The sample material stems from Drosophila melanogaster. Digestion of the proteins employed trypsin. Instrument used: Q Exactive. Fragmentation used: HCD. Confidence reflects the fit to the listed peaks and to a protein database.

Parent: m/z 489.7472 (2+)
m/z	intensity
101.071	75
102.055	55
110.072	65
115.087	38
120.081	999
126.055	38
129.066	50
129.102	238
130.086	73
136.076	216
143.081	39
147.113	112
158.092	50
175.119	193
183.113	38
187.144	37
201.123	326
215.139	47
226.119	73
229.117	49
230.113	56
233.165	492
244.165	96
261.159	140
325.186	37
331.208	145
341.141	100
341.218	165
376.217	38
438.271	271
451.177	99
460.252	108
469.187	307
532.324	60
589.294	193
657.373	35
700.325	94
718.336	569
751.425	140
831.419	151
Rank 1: FLEEEGVR - 0.99
PTMs: none | Precursor error: -2.0 ppm | Intensity explained: 52% | Bonds covered: 6 of 7 | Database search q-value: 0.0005 | Measured neutral mass: 977.480 Da
Ion assignments: imm(E) at 102.055; imm(F) at 120.081; y1-NH3 at 158.092; y1 at 175.119; a2 at 233.165; b2 at 261.159; y3 at 331.208; y4 at 460.252; y5 at 589.294; y6-H2O at 700.325; y6 at 718.336; y7 at 831.419